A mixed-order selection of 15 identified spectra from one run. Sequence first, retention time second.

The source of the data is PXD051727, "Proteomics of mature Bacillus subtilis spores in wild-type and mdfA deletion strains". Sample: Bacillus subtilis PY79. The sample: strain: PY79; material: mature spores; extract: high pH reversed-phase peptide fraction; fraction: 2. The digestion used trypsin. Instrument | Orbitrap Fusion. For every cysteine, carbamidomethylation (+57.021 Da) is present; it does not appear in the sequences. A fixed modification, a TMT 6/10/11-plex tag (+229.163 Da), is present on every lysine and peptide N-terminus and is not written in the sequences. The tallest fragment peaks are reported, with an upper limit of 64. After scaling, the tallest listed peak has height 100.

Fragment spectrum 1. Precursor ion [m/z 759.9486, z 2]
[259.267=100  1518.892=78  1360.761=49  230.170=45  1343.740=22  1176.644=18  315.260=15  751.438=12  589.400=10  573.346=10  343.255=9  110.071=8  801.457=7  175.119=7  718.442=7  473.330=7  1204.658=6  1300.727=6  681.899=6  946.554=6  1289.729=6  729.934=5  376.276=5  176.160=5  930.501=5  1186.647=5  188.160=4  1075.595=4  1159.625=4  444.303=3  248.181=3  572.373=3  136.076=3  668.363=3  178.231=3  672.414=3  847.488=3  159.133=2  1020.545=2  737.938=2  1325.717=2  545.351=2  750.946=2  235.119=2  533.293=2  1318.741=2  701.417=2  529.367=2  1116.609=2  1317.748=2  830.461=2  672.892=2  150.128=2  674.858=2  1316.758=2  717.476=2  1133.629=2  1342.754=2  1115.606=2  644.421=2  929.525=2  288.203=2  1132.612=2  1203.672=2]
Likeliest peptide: ITEVEEGKR (confidence 99%)
Fragment ions: precursor+ at 1518.892, tag ion at 230.170, y8+ at 1176.644, a1+ at 315.260, precursor-NH3++ at 751.438, y3+ at 589.400, b3+ at 573.346, b1+ at 343.255, b5+ at 801.457, y1+ at 175.119, y4+ at 718.442, y6+ at 946.554, b6+ at 930.501, y7+ at 1075.595, y8-NH3+ at 1159.625, b2+ at 444.303, y3-NH3+ at 572.373, b4+ at 672.414, y5+ at 847.488, a3+ at 545.351, precursor-H2O++ at 750.946, y4-NH3+ at 701.417, y5-NH3+ at 830.461, b8++ at 672.892, a4+ at 644.421, y6-NH3+ at 929.525
Recorded at 35.2 min

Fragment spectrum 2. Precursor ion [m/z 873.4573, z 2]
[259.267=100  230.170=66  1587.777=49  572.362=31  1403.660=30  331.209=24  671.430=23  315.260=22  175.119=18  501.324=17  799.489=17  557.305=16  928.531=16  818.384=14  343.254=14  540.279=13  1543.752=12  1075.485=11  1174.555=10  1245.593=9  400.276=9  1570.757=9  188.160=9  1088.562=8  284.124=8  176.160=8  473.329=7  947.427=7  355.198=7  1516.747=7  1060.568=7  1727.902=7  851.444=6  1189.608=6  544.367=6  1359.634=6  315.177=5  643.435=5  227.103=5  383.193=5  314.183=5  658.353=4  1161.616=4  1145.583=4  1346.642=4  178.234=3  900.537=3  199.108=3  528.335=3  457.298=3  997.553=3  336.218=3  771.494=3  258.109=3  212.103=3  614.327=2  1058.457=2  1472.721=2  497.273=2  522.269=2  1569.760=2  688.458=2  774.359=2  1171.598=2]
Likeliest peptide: IGTAVQECTPEGVR (confidence 99%)
Fragment ions: tag ion at 230.170, b4+ at 572.362, y13+ at 1403.660, y3+ at 331.209, b5+ at 671.430, a1+ at 315.260, y1+ at 175.119, b3+ at 501.324, b6+ at 799.489, y5+ at 557.305, b7+ at 928.531, y7+ at 818.384, b1+ at 343.254, y5-NH3+ at 540.279, y9+ at 1075.485, y10+ at 1174.555, y11+ at 1245.593, b2+ at 400.276, b8+ at 1088.562, int PEG at 284.124, a3+ at 473.329, y8+ at 947.427, a8+ at 1060.568, b9+ at 1189.608, a4+ at 544.367, a5+ at 643.435, int PE at 227.103, int PEGV at 383.193, y3-NH3+ at 314.183, y6+ at 658.353, a9+ at 1161.616, y12+ at 1346.642, a7+ at 900.537, int TP at 199.108, a6+ at 771.494, int QE at 258.109, y9-NH3+ at 1058.457, b12+ at 1472.721, b9-H2O+ at 1171.598
Recorded at 44.0 min

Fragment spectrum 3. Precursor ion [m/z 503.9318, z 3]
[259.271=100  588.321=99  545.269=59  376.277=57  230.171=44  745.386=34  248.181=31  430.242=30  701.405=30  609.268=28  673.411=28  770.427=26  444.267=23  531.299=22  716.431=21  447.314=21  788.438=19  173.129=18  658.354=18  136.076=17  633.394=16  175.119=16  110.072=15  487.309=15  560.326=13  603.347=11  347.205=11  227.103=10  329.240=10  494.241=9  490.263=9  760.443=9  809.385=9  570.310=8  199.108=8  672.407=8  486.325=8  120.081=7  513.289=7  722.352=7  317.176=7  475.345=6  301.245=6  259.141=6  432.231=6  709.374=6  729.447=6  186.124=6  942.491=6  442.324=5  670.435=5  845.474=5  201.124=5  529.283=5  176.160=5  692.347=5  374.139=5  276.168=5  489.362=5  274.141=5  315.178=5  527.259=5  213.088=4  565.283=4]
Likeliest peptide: VDSGLSIDM[+15.9949]ATR (confidence 99%)
Fragment ions: b4+ at 588.321, y5-CH4SO+ at 545.269, tag ion at 230.171, y7-CH4SO+ at 745.386, y4-CH4SO+ at 430.242, b5+ at 701.405, y5+ at 609.268, a5+ at 673.411, b6-H2O+ at 770.427, b2+ at 444.267, b3+ at 531.299, b6+ at 788.438, y6-CH4SO+ at 658.354, y1+ at 175.119, a4+ at 560.326, y3+ at 347.205, b1+ at 329.240, y4+ at 494.241, a6+ at 760.443, y7+ at 809.385, b4-H2O+ at 570.310, b3-H2O+ at 513.289, y6+ at 722.352, a1+ at 301.245, y2-NH3+ at 259.141, y2+ at 276.168
Recorded at 46.0 min

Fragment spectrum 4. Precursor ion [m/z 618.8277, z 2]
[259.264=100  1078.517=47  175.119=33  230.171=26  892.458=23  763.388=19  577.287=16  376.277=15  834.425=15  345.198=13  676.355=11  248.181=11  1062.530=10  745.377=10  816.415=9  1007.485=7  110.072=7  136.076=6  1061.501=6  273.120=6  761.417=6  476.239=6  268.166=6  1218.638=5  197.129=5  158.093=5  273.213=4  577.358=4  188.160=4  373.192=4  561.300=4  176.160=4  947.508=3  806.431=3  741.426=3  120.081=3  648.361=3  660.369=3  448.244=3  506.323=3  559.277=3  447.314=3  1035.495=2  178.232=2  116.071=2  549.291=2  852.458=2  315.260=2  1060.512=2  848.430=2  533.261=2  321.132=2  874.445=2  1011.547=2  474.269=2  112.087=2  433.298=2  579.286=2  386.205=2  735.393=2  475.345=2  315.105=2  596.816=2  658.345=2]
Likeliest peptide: DMTVSAIDR (confidence 99%)
Fragment ions: y1+ at 175.119, tag ion at 230.171, y8+ at 892.458, b5+ at 763.388, b3+ at 577.287, b6+ at 834.425, b1+ at 345.198, b4+ at 676.355, b8+ at 1062.530, b5-H2O+ at 745.377, b6-H2O+ at 816.415, y2-NH3+ at 273.120, y7+ at 761.417, b2+ at 476.239, y1-NH3+ at 158.093, y5+ at 561.300, b7+ at 947.508, a6+ at 806.431, a4+ at 648.361, y6+ at 660.369, a2+ at 448.244, b3-H2O+ at 559.277, a3+ at 549.291, y8-H2O+ at 874.445, y4+ at 474.269, immonium R-NH3 at 112.087, y3-NH3+ at 386.205, a5+ at 735.393, b4-H2O+ at 658.345
Recorded at 41.2 min

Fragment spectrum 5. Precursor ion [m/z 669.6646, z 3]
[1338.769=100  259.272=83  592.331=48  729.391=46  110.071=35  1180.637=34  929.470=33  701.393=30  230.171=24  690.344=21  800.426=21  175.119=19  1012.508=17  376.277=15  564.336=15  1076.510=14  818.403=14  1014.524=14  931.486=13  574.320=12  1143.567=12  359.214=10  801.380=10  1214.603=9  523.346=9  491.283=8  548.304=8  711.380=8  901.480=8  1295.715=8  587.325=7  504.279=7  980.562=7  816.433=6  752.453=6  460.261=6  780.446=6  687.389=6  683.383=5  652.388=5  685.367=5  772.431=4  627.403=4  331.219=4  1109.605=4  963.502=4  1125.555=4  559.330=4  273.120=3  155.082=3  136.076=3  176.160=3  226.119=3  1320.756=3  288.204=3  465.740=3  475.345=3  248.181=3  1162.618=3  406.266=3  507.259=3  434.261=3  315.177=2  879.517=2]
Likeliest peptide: GFGTHAEM[+15.9949]LQGETLDR (confidence 99%)
Fragment ions: b4+ at 592.331, b5+ at 729.391, immonium H at 110.071, b7+ at 929.470, a5+ at 701.393, tag ion at 230.171, y6+ at 690.344, b6+ at 800.426, y1+ at 175.119, b8-CH4SO+ at 1012.508, a4+ at 564.336, b8+ at 1076.510, y7+ at 818.403, y9-CH4SO+ at 1014.524, y8+ at 931.486, b4-H2O+ at 574.320, y10-CH4SO+ at 1143.567, y7-NH3+ at 801.380, y11-CH4SO+ at 1214.603, b3+ at 491.283, b5-H2O+ at 711.380, a7+ at 901.480, y4+ at 504.279, a6+ at 772.431, y2-NH3+ at 273.120, a2+ at 406.266, b2+ at 434.261
Further peaks fit a co-eluting peptide: ETVQEFK [z=2] - y1+ at 376.277, b2+ at 460.261, y2+ at 523.346, b3+ at 559.330, y3+ at 652.388, b4+ at 687.389, y4+ at 780.446, b5+ at 816.433, y5+ at 879.517, b6+ at 963.502, y6+ at 980.562
Recorded at 42.8 min

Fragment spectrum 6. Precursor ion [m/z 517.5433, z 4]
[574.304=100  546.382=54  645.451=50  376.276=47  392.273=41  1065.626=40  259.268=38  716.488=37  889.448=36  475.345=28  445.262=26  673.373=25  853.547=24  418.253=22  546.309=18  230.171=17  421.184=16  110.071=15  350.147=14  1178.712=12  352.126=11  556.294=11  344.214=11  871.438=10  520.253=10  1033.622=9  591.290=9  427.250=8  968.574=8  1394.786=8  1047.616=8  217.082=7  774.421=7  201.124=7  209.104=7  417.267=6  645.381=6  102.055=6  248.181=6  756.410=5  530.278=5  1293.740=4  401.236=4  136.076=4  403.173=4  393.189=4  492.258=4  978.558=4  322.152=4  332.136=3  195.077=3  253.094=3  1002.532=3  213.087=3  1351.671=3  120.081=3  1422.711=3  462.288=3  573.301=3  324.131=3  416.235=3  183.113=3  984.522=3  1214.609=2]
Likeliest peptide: NTEVTDIPDHAVAVK (confidence 99%)
Fragment ions: b3+ at 574.304, y3+ at 546.382, y4+ at 645.451, y1+ at 376.276, y8+ at 1065.626, y5+ at 716.488, b6+ at 889.448, y2+ at 475.345, b2+ at 445.262, b4+ at 673.373, y6+ at 853.547, a3+ at 546.309, tag ion at 230.171, int PDHA at 421.184, immonium H at 110.071, int PDH at 350.147, y9+ at 1178.712, b3-H2O+ at 556.294, b1+ at 344.214, b6-H2O+ at 871.438, int PDHAV at 520.253, int PDHAVA at 591.290, b2-H2O+ at 427.250, y7+ at 968.574, y11+ at 1394.786, y8-H2O+ at 1047.616, int TD at 217.082, b5+ at 774.421, int VT at 201.124, int HA at 209.104, a2+ at 417.267, a4+ at 645.381, immonium E at 102.055, b5-H2O+ at 756.410, y10+ at 1293.740, int DH at 253.094, b7+ at 1002.532, int PD at 213.087, b10+ at 1351.671, b11+ at 1422.711, int DHA at 324.131, int VT-H2O at 183.113, b7-H2O+ at 984.522, b9+ at 1214.609
Recorded at 50.7 min

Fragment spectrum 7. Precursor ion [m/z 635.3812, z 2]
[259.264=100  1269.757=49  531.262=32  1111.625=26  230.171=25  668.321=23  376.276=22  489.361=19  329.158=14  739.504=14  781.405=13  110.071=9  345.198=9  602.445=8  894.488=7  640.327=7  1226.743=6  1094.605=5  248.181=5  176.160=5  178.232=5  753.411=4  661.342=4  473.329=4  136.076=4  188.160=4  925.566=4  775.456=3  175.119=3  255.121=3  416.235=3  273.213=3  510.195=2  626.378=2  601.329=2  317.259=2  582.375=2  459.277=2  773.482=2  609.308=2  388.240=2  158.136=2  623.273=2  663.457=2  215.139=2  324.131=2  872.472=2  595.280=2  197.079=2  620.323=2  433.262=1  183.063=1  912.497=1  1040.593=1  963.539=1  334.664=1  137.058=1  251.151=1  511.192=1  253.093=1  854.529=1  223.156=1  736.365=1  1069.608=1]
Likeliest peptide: DADHIIK (confidence 99%)
Fragment ions: precursor+ at 1269.757, b3+ at 531.262, tag ion at 230.171, b4+ at 668.321, y1+ at 376.276, y2+ at 489.361, y4+ at 739.504, b5+ at 781.405, immonium H at 110.071, b1+ at 345.198, y3+ at 602.445, b6+ at 894.488, a4+ at 640.327, a5+ at 753.411, y6+ at 925.566, b2+ at 416.235, precursor-H2O++ at 626.378, a2+ at 388.240, int ADH at 324.131, b4++ at 334.664, y5+ at 854.529
Recorded at 33.9 min

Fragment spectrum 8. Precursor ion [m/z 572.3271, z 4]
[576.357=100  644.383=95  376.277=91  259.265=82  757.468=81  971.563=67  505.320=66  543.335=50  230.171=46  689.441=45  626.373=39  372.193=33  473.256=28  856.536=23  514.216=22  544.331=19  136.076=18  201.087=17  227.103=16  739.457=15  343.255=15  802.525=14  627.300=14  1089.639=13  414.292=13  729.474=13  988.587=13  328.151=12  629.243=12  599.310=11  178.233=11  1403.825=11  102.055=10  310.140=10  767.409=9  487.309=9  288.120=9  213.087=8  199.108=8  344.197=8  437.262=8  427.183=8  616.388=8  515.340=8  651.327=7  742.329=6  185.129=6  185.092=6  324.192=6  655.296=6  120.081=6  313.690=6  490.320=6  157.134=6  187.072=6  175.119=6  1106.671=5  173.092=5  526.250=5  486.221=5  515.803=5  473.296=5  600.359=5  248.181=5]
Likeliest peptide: LAETLVDPETGEILAEK (confidence 99%)
Fragment ions: y3+ at 576.357, b4+ at 644.383, y1+ at 376.277, b5+ at 757.468, b7+ at 971.563, y2+ at 505.320, b3+ at 543.335, tag ion at 230.171, y4+ at 689.441, b4-H2O+ at 626.373, b6+ at 856.536, int PETGE at 514.216, int AE at 201.087, int PE at 227.103, b5-H2O+ at 739.457, b1+ at 343.255, y5+ at 802.525, int PETGEI at 627.300, y8+ at 1089.639, b2+ at 414.292, a5+ at 729.474, y7+ at 988.587, int PET at 328.151, immonium E at 102.055, int PET-H2O at 310.140, y2-H2O+ at 487.309, int ETG at 288.120, int DP at 213.087, int PE-CO at 199.108, a4+ at 616.388, a3+ at 515.340, int LA at 185.129, int DP-CO at 185.092, int LA-CO at 157.134, int GE at 187.072, int AE-CO at 173.092
Recorded at 90.4 min

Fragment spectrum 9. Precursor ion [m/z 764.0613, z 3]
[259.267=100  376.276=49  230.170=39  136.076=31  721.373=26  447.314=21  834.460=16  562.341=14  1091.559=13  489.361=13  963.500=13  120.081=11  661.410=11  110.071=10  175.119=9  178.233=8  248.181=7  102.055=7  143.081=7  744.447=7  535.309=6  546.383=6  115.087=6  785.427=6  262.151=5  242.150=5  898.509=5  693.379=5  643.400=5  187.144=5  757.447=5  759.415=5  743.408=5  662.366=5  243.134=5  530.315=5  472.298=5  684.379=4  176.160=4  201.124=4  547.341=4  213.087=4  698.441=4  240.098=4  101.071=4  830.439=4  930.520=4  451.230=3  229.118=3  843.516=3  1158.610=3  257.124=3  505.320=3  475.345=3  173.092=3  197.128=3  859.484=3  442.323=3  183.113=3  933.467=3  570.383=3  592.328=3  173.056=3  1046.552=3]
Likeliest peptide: SAFGELEQYEVM[+15.9949]VDAK (confidence 99%)
Fragment ions: y1+ at 376.276, tag ion at 230.170, immonium Y at 136.076, b5+ at 721.373, y2+ at 447.314, b6+ at 834.460, y3+ at 562.341, b8+ at 1091.559, b7+ at 963.500, immonium F at 120.081, y4+ at 661.410, immonium E at 102.055, y5-CH4SO+ at 744.447, b3+ at 535.309, a5+ at 693.379, y4-H2O+ at 643.400, immonium Q at 101.071, y6-CH4SO+ at 843.516, b4+ at 592.328
Recorded at 83.7 min

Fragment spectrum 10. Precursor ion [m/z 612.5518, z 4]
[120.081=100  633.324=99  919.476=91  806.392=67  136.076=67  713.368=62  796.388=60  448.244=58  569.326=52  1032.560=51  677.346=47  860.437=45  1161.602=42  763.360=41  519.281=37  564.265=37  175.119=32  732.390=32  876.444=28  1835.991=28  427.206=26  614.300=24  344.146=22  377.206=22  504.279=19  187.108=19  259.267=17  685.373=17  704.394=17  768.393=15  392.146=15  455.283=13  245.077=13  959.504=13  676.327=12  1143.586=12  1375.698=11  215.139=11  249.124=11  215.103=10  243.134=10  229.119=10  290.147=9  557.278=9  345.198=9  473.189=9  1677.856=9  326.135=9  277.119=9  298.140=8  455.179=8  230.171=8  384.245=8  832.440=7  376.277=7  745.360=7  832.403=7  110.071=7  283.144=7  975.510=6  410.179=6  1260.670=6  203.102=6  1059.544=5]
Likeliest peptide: M[+15.9949]AANYFEDVEIIELHHDR (confidence 99%)
Fragment ions: immonium F at 120.081, b4+ at 633.324, y7+ at 919.476, y6+ at 806.392, immonium Y at 136.076, b5+ at 796.388, b2+ at 448.244, b4-CH4SO+ at 569.326, y8+ at 1032.560, y5+ at 677.346, y9+ at 1161.602, b3+ at 519.281, y4+ at 564.265, y1+ at 175.119, b5-CH4SO+ at 732.390, y3+ at 427.206, int EDV at 344.146, b1+ at 377.206, int DV-CO at 187.108, a5+ at 768.393, int FED at 392.146, b3-CH4SO+ at 455.283, int ED at 245.077, y9-H2O+ at 1143.586, y11+ at 1375.698, int EI-CO at 215.139, int FE-CO at 249.124, int DV at 215.103, int EI at 243.134, int VE at 229.119, y2+ at 290.147, int EDVE at 473.189, int EDV-H2O at 326.135, int FE at 277.119, tag ion at 230.171, b2-CH4SO+ at 384.245, immonium H at 110.071, y3-NH3+ at 410.179, y10+ at 1260.670
Recorded at 73.9 min

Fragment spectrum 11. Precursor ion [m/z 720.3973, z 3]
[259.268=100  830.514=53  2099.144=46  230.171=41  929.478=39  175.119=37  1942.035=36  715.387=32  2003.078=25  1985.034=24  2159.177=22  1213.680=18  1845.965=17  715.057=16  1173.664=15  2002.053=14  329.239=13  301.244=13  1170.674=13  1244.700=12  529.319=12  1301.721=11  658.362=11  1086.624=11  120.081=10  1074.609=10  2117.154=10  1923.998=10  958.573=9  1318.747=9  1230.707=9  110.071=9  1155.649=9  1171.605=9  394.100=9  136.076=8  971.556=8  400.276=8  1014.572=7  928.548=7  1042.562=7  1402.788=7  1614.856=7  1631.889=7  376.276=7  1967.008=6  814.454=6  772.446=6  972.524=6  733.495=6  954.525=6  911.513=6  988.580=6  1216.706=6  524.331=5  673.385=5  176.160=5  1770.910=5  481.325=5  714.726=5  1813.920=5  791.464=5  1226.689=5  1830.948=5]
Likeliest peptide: VAEEGVDLEYGARPLRR (confidence 99%)
Fragment ions: tag ion at 230.171, b7+ at 929.478, y1+ at 175.119, b5+ at 715.387, precursor+ at 2159.177, y10-NH3+ at 1213.680, b1+ at 329.239, a1+ at 301.244, b3+ at 529.319, b4+ at 658.362, y10+ at 1230.707, b9+ at 1171.605, immonium Y at 136.076, y8-NH3+ at 971.556, b2+ at 400.276, a8+ at 1014.572, b8+ at 1042.562, b6+ at 814.454, y8+ at 988.580, y4-NH3+ at 524.331, precursor-NH3+++ at 714.726, y16-NH3+ at 1813.920, y16+ at 1830.948
Recorded at 47.7 min

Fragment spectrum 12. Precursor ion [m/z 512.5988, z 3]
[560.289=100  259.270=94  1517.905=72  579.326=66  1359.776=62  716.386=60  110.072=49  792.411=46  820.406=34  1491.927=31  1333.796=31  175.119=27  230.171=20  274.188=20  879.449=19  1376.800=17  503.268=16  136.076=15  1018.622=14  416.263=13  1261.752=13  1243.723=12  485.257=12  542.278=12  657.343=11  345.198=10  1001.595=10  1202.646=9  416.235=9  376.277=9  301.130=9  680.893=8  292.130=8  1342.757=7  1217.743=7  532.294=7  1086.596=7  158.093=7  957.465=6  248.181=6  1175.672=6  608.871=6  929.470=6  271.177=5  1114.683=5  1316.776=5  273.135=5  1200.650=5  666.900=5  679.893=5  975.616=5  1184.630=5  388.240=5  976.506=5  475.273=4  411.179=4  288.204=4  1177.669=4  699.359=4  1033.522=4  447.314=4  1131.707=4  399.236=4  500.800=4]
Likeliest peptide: DASGPYHYQLR (confidence 99%)
Fragment ions: b4+ at 560.289, y4+ at 579.326, y5+ at 716.386, immonium H at 110.072, a6+ at 792.411, b6+ at 820.406, y1+ at 175.119, tag ion at 230.171, y6+ at 879.449, b3+ at 503.268, immonium Y at 136.076, y3+ at 416.263, b3-H2O+ at 485.257, b4-H2O+ at 542.278, b5+ at 657.343, b1+ at 345.198, b2+ at 416.235, int YH at 301.130, int YQ at 292.130, a4+ at 532.294, y1-NH3+ at 158.093, b7+ at 957.465, a7+ at 929.470, y2-NH3+ at 271.177, int YH-CO at 273.135, a2+ at 388.240, y7+ at 976.506, a3+ at 475.273, y2+ at 288.204, y5-NH3+ at 699.359, y8+ at 1033.522, y3-NH3+ at 399.236
Recorded at 33.5 min

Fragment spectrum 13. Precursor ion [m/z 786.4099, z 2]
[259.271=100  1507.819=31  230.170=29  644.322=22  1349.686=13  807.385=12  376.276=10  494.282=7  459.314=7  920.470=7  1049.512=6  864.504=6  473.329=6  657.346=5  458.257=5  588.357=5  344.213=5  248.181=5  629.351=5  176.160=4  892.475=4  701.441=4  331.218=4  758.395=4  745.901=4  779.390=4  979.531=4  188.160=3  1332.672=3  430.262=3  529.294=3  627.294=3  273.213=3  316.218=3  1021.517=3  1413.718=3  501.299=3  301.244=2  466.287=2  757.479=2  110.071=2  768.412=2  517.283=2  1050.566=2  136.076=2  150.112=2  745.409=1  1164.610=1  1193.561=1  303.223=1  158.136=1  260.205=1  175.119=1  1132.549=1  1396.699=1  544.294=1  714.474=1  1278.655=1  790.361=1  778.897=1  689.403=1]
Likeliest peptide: NNADYIEM[+15.9949]K (confidence 99%)
Fragment ions: tag ion at 230.170, b4+ at 644.322, b5+ at 807.385, y1+ at 376.276, y2-CH4SO+ at 459.314, b6+ at 920.470, b7+ at 1049.512, y5-CH4SO+ at 864.504, b2+ at 458.257, y3-CH4SO+ at 588.357, b1+ at 344.213, a6+ at 892.475, y4-CH4SO+ at 701.441, a5+ at 779.390, y6-CH4SO+ at 979.531, a2+ at 430.262, b3+ at 529.294, b4-NH3+ at 627.294, a1+ at 316.218, a7+ at 1021.517, a3+ at 501.299, y7-CH4SO+ at 1050.566, immonium Y at 136.076, y8-CH4SO+ at 1164.610, b8-CH4SO+ at 1132.549, b5-NH3+ at 790.361
Recorded at 37.6 min

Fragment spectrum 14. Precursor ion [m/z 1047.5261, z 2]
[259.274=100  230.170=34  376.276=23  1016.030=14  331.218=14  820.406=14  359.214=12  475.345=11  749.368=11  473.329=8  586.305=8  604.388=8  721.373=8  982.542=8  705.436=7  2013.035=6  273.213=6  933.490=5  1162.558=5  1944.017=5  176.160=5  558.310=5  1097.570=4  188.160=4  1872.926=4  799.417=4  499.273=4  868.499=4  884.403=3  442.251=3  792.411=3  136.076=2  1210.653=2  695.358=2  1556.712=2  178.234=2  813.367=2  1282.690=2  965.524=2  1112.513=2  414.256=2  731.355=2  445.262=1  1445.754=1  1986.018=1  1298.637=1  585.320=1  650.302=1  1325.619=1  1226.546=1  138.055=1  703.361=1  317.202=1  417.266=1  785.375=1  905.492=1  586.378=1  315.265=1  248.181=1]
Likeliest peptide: EM[+15.9949]GSYALDNYTEVK (confidence 99%)
Fragment ions: tag ion at 230.170, y1+ at 376.276, a1+ at 331.218, b6-CH4SO+ at 820.406, b1+ at 359.214, y2+ at 475.345, b5-CH4SO+ at 749.368, b4-CH4SO+ at 586.305, y3+ at 604.388, y6+ at 982.542, y4+ at 705.436, b7-CH4SO+ at 933.490, b9-CH4SO+ at 1162.558, y7+ at 1097.570, b3-CH4SO+ at 499.273, y5+ at 868.499, b6+ at 884.403, b2-CH4SO+ at 442.251, immonium Y at 136.076, y8+ at 1210.653, b5+ at 813.367, y6-NH3+ at 965.524, b8+ at 1112.513, b4+ at 650.302, b10-CH4SO+ at 1325.619, a5+ at 785.375, y3-H2O+ at 586.378
Recorded at 56.3 min

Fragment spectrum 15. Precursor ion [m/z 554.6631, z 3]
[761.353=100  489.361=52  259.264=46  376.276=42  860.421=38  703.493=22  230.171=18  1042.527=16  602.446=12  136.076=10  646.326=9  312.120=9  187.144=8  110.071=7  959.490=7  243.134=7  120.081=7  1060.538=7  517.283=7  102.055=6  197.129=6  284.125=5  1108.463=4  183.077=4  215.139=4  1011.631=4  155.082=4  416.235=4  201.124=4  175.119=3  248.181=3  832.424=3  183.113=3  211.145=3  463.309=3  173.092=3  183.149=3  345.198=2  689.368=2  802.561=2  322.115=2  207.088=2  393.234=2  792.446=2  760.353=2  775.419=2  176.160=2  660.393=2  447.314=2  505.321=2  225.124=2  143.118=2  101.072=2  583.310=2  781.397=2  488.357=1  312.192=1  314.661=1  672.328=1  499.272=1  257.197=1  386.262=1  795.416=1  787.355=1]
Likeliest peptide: DATEDVVTILK (confidence 99%)
Fragment ions: b5+ at 761.353, y2+ at 489.361, y1+ at 376.276, b6+ at 860.421, y4+ at 703.493, tag ion at 230.171, b8-H2O+ at 1042.527, y3+ at 602.446, b4+ at 646.326, int TI-CO at 187.144, b7+ at 959.490, b8+ at 1060.538, b3+ at 517.283, immonium E at 102.055, int TI-H2O at 197.129, int TI at 215.139, int AT-H2O at 155.082, b2+ at 416.235, int VT at 201.124, a6+ at 832.424, int VT-H2O at 183.113, int AT at 173.092, b1+ at 345.198, y5+ at 802.561, b3-H2O+ at 499.272
Recorded at 73.2 min